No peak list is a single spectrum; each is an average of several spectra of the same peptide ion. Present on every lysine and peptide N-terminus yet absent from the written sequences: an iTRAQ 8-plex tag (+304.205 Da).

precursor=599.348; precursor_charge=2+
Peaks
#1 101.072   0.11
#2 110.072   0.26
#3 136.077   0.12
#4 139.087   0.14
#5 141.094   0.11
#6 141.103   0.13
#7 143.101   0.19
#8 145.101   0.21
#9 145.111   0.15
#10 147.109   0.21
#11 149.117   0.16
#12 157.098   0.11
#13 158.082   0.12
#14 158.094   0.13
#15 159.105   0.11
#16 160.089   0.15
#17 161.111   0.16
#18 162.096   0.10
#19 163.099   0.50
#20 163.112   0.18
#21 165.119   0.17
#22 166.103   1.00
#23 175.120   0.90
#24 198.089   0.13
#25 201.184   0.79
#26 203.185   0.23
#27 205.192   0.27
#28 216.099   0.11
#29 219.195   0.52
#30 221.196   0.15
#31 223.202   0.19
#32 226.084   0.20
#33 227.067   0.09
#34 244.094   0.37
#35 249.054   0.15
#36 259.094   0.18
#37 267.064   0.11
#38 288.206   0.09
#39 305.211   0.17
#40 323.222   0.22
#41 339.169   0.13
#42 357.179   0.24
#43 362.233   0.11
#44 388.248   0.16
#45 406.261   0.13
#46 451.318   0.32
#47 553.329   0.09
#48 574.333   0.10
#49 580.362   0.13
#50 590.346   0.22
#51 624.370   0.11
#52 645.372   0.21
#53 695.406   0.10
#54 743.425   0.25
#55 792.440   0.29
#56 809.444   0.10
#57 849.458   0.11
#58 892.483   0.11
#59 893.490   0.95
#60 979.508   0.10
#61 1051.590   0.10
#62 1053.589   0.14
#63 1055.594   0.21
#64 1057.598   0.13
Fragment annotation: 175.120 -> y1 | 792.440 -> y7 | 590.346 -> prec-H2O++ | 645.372 -> y6 | 305.211 -> whole tag | 158.094 -> y1-NH3 | 406.261 -> b1 | 624.370 -> b3 | 892.483 -> b6-H2O | 574.333 -> y5 | 695.406 -> b4 | 809.444 -> b5 | 288.206 -> y2 | 553.329 -> b2
Leading candidate: TFAANTIR
Estimated probability: 0.99
Alternatives: none found
Molecular formula: C46[13C]7H88N15[15N]O15; Intensity explained: 20%; From protein: tRNA N6-adenosine threonylcarbamoyltransferase (tsaD, P05852); Order not fixed by the main ion series: none

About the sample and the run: Biological source: Escherichia coli. Acquired with HCD fragmentation.